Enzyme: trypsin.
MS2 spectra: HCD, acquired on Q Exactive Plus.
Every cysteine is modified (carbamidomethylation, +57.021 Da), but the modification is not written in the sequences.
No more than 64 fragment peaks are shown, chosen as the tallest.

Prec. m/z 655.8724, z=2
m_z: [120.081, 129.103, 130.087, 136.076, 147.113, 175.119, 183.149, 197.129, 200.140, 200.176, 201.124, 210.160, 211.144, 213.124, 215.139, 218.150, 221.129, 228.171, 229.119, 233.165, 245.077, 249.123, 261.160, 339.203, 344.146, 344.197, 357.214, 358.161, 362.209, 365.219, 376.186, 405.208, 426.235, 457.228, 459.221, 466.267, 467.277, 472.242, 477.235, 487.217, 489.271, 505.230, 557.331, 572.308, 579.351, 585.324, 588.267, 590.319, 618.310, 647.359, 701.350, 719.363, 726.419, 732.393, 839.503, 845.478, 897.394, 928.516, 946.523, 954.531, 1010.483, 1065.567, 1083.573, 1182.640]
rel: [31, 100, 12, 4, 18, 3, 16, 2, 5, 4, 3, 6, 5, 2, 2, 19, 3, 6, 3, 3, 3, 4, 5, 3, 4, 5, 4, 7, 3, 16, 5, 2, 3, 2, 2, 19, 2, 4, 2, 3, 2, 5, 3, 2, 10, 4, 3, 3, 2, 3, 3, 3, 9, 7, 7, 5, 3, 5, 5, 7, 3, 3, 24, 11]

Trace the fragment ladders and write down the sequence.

Precursor m/z 655.8724 at 2+ works out to 1309.730 Da neutral mass.

y ladder, starting at 19.018 for water plus a proton, read from the C-terminus:
y1 147.113: +128.095 = K
y2 218.150: +71.037 = A
y3 365.219: +147.069 = F
y4 466.267: +101.048 = T
y5 579.351: +113.084 = L/I
y6 726.419: +147.068 = F
y7 839.503: +113.084 = L/I
y8 954.531: +115.028 = D
y9 1083.573: +129.042 = E
y10 1182.640: +99.067 = V
Remaining mass between the last y ion and MH+: 128.10 = K

b-ion ladder, read starting at the N-terminus, from a single proton (1.007):
b2 228.171: +227.164 = possibly K + V (order not shown)
b3 357.214: +129.043 = E
b4 472.242: +115.028 = D
b5 585.324: +113.082 = L/I
b6 732.393: +147.069 = F
b7 845.478: +113.085 = L/I
b8 946.523: +101.045 = T
Delta (MH+ - H2O - last b): 346.20 = an unread stretch

Assigned peptide KVEDLFLTFAK, theoretical mass 1309.728 Da. The mass differences alone cannot distinguish L from I.

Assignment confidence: very strong
Matched peaks: 147.113 (y1); 218.150 (y2); 365.219 (y3); 466.267 (y4); 579.351 (y5); 726.419 (y6); 839.503 (y7); 954.531 (y8); 1083.573 (y9); 1182.640 (y10); 228.171 (b2); 357.214 (b3); 472.242 (b4); 585.324 (b5); 732.393 (b6); 845.478 (b7); 946.523 (b8); 129.103 (y1-H2O); 130.087 (y1-NH3); 200.140 (y2-H2O); 201.124 (y2-NH3); 1065.567 (y9-H2O); 210.160 (b2-H2O); 211.144 (b2-NH3); 339.203 (b3-H2O); 928.516 (b8-H2O); 200.176 (a2); 557.331 (a5); 647.359 (parent-NH3^2); 197.129 (internal-LT-H2O); 215.139 (internal-LT); 221.129 (internal-TF-CO); 229.119 (internal-VE); 233.165 (internal-LF-CO); 245.077 (internal-ED); 249.123 (internal-TF); 261.160 (internal-LF); 344.146 (internal-VED); 344.197 (internal-FLT-H2O); 358.161 (internal-EDL); 362.209 (internal-FLT); 376.186 (internal-DLF); 457.228 (internal-VEDL); 489.271 (internal-DLFL); 505.230 (internal-EDLF); 120.081 (imm(F))